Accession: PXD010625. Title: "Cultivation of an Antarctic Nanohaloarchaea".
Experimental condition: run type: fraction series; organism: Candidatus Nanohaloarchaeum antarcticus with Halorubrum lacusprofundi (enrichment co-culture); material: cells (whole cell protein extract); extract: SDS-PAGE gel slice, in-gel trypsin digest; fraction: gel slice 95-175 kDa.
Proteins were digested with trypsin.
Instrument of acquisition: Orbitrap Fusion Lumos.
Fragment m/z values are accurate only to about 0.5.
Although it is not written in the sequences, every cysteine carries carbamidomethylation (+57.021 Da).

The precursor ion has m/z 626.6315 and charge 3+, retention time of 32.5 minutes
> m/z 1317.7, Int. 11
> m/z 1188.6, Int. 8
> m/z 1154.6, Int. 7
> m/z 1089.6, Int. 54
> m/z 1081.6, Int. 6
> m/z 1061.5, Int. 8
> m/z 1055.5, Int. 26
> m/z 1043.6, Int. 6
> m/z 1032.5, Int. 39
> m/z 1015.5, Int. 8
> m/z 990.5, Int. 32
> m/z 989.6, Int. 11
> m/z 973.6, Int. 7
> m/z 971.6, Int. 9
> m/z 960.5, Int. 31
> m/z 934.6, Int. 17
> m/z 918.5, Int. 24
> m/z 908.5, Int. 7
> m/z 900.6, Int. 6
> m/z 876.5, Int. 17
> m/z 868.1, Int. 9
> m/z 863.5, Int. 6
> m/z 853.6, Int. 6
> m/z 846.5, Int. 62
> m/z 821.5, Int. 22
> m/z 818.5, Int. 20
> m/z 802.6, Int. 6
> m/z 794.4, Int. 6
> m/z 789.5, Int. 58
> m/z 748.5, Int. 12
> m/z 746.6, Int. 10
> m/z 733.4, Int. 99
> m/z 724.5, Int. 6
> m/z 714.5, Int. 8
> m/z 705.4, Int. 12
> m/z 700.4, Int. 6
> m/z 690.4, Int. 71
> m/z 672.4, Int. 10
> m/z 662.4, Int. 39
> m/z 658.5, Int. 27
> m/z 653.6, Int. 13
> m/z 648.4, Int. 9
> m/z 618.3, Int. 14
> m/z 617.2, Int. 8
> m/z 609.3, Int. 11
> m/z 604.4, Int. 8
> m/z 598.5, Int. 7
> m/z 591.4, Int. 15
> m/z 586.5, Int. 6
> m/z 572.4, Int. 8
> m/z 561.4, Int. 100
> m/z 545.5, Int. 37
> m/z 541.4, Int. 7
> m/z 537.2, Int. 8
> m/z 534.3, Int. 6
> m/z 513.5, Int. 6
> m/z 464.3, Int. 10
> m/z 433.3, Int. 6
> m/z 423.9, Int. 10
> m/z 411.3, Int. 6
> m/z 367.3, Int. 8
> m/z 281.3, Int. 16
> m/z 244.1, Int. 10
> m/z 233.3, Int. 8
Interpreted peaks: y(5) = 561.4; b(7) = 733.4; y(6) = 690.4; b(8) = 846.5; y(7) = 789.5; b(10) = 1089.6; b(6) = 662.4; y(9) = 1032.5; b(10)^2 = 545.5; b(9) = 960.5; y(8) = 918.5; y(5)^2 = 281.3; b(5) = 591.4; a(7) = 705.4; y(11)^2 = 609.3; b(12) = 1317.7; y(6)-H2O = 672.4; a(2) = 244.1; y(4) = 464.3; b(8)^2 = 423.9; y(14)^2 = 746.6; b(11) = 1188.6; y(9)-NH3 = 1015.5; b(7)^2 = 367.3; b(4) = 534.3; y(8)-H2O = 900.6
Best candidate: RDDFGAALNEVEPSAMR, 99%
Precursor mass error: -0.6 ppm; Order not shown by the fragments: R1-D3, S14-R17